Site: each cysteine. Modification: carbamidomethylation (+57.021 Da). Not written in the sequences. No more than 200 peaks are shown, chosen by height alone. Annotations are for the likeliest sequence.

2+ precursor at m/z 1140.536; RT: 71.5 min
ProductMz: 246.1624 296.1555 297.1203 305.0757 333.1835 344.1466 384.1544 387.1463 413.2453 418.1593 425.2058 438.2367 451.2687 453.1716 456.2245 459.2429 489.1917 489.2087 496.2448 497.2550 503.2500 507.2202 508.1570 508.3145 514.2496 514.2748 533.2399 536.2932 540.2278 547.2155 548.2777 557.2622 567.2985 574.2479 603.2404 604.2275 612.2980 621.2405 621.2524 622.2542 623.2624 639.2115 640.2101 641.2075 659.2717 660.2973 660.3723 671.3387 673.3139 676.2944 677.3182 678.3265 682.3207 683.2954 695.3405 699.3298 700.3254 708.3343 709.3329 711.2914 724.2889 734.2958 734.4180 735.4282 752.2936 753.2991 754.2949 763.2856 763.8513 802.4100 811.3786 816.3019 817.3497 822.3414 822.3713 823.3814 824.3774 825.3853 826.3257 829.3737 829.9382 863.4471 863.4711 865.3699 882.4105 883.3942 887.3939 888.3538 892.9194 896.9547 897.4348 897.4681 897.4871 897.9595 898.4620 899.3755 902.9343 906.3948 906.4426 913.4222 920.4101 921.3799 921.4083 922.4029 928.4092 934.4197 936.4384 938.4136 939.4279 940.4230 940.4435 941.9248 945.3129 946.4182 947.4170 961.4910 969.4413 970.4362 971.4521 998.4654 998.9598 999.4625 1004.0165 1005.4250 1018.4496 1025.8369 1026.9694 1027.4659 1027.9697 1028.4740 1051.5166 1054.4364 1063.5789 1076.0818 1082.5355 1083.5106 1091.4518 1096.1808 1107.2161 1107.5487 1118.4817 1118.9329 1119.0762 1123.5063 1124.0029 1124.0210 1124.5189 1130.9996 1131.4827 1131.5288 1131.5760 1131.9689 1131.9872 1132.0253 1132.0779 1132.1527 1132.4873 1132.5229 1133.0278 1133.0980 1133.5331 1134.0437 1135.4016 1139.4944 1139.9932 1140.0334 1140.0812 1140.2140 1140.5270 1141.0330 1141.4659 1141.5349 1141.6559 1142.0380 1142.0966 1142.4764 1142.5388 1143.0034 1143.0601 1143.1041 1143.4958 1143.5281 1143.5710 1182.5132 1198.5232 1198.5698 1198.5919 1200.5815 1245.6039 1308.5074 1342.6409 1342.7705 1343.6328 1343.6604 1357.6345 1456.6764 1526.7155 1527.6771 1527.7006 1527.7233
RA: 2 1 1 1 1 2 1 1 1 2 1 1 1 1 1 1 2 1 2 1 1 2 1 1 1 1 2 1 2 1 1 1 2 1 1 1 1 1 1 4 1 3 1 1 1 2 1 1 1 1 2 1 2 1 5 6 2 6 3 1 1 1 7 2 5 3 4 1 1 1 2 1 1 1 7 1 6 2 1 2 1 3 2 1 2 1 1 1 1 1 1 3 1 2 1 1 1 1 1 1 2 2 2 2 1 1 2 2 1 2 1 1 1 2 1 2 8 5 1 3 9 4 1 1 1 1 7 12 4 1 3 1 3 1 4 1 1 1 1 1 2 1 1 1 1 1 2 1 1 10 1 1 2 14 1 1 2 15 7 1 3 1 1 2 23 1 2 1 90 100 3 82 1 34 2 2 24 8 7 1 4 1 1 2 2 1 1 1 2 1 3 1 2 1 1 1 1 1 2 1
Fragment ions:
536.2932 → y4
540.2278 → int. PPSEE
548.2777 → b6-18
677.3182 → b7-18
678.3265 → b7-18 iso1
695.3405 → b7
708.3343 → y6
709.3329 → y6 iso1
822.3713 → y7
823.3814 → y7 iso1
824.3774 → b8
825.3853 → b8 iso1
920.4101 → b9-18
921.3799 → b9-17
921.4083 → b9-18 iso1
938.4136 → b9
969.4413 → y8
970.4362 → y8 iso1
998.4654 → y17(2+)
1018.4496 → b10-17
1026.9694 → y18(2+)
1027.4659 → y18(2+) iso1
1027.9697 → y18(2+) iso2
1028.4740 → y18(2+) iso3
1082.5355 → y9
1131.5288 → prec-18(2+)
1140.5270 → prec(2+)
1141.0330 → prec(2+) iso1
1141.5349 → prec(2+) iso2
1142.0380 → prec(2+) iso3
1198.5232 → b11
1245.6039 → y10
1342.6409 → y11
1343.6328 → y11 iso1
1456.6764 → y12
Proposed peptide: LNGPPSEENPYLFNGDFVDR
Match confidence: near certain, 99%
Mods: none
Calculated monoisotopic mass: 2279.0495 Da
Cleavages seen: 11 of 19
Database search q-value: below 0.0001
Observed mass: 2279.057 Da

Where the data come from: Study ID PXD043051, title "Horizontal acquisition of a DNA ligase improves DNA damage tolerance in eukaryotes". Origin (species): Adineta vaga. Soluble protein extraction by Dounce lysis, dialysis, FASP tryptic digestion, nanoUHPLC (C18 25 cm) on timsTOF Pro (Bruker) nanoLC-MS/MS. Conditions of this sample: material: whole animal soluble protein extract. Protease: trypsin. Measured on timsTOF Pro.